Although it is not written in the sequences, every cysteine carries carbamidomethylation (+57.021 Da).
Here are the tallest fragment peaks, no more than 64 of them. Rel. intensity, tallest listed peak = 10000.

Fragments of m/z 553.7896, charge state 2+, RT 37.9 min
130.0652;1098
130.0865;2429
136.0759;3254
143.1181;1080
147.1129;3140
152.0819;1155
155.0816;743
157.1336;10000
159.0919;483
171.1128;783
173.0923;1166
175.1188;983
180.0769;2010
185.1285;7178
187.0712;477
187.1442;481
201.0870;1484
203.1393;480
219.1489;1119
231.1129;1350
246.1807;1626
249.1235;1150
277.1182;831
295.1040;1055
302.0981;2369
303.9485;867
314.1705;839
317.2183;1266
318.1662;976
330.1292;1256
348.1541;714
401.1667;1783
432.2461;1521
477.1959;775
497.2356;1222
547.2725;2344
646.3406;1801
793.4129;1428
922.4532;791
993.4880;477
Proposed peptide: LAEFVDDAVK (confident, 99%)
Elemental formula: C50H79N11O17 | Mass error: -0.8 ppm | Share of listed intensity explained: 74% | Bond coverage: 9 of 9 | Species: Equus caballus | Precursor neutral mass: 1105.565 Da
Peaks accounted for:
130.09	y1-NH3
143.12	int AV-CO
147.11	y1
157.13	a2
171.11	int AV
173.09	int AE-CO
185.13	b2
187.07	int DA
201.09	int AE
246.18	y2
249.12	int EF-CO
277.12	int EF
302.10	int DDA
314.17	b3
317.22	y3
330.13	int VDD
348.15	int AEF
401.17	int VDDA
432.25	y4
477.20	int FVDD
547.27	y5
646.34	y6
793.41	y7
922.45	y8
993.49	y9

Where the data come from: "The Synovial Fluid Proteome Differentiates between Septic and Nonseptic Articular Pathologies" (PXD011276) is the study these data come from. organism=Equus caballus. The study profiles the equine synovial fluid proteome to find protein markers that separate septic from non-septic joint disease, and osteoarthritis from osteochondrosis. Synovial fluid from clinically diagnosed horses and from healthy abattoir joints was compared by label-free quantitative proteomics. The runs here cover the healthy, osteoarthritis and osteochondrosis groups. Recorded for this sample: material: synovial fluid; health: osteochondrosis; extract: ProteoMiner low-abundance protein enrichment, on-bead tryptic digest. Digestion: trypsin. The instrument was Q Exactive.